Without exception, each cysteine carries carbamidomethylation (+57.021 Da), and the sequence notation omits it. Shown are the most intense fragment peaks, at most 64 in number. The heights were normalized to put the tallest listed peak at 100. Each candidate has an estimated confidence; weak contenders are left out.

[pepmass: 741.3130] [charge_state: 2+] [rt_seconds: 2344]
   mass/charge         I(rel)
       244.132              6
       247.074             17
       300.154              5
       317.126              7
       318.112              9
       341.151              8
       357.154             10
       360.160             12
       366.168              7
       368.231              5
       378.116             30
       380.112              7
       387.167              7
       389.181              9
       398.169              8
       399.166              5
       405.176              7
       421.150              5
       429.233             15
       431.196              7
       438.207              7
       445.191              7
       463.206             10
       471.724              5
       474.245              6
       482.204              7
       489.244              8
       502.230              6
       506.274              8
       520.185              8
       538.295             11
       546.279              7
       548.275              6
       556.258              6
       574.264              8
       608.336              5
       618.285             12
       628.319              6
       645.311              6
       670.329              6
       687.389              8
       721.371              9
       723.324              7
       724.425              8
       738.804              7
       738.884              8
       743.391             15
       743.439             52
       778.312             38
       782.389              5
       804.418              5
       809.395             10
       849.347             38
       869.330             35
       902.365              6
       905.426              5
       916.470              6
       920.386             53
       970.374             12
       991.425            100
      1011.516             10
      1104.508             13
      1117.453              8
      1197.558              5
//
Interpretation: MDMIAAACENAER
Certainty: near certain, 99%
Other candidates: none close
Monoisotopic mass: 1480.6109 Da
Mass error: +0.4 ppm
Share of listed intensity explained: 41%
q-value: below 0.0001
Neutral mass: 1480.611 Da
Residues whose order the peaks leave open: M1-D2, N10-R13
Fragment matches: y4 at 489.24, y5 at 618.29, y6 at 778.31, y7 at 849.35, y8 at 920.39, y9 at 991.43, y10 at 1104.51, b2 at 247.07, b3 at 378.12, internal DMI at 360.16, internal DMIA at 431.20

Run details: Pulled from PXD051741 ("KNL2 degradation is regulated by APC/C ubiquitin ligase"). Organism(s): Arabidopsis thaliana. Sample conditions: extract: IgG bead affinity purification, in-gel tryptic digest. For digestion, trypsin was used. Source instrument: maXis.